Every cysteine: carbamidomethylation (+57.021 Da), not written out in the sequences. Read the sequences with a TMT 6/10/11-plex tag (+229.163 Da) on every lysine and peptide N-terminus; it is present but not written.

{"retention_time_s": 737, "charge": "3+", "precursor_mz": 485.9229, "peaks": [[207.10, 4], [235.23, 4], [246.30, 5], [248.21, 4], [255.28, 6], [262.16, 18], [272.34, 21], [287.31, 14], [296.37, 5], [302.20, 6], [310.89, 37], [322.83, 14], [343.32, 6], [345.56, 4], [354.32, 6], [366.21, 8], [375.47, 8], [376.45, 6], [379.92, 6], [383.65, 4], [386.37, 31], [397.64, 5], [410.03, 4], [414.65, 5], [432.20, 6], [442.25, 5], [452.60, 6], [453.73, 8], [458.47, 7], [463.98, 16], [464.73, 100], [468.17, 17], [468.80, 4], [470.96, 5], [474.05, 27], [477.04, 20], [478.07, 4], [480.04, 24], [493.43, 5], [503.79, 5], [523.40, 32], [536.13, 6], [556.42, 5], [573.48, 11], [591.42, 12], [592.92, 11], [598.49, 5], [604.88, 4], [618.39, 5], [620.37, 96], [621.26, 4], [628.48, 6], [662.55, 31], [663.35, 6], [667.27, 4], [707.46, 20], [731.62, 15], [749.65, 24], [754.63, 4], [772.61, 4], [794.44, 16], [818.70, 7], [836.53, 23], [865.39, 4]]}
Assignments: 272.34 -> y2 +PR | 386.37 -> y3 +N | 523.40 -> y4 +H | 262.16 -> y4(2+) | 620.37 -> y5 +P | 310.89 -> y5(2+) | 707.46 -> y6 +S | 354.32 -> y6(2+) | 794.44 -> y7 +S | 865.39 -> y8 +A | 591.42 -> b3 +M[+15.9949]IT | 662.55 -> b4 +A | 749.65 -> b5 +S | 836.53 -> b6 +S | 592.92 -> b9(2+) +PHN | 573.48 -> b3-18 | 366.21 -> b5-18(2+) | 480.04 -> prec-18(3+) | 621.26 -> y5+i
Sequence: M[+15.9949]ITASSPHNPR (0.99)
PTMs: oxidation on M1
Monoisotopic mass: 1454.7503 Da
Error: -2.3 ppm
Share of listed intensity explained: 51%
Cleavages seen: 7 of 10
Source protein: Renalase (Rnls, A7RDN6)
Residues: 43-53
Neutral mass: 1454.747 Da

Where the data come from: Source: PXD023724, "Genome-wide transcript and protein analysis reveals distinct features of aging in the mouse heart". Sample: Mus musculus. Digested with trypsin. Precursors were fragmented using CID; instrument: Orbitrap Fusion. Fragment masses are of low resolution, good to about 0.5 m/z.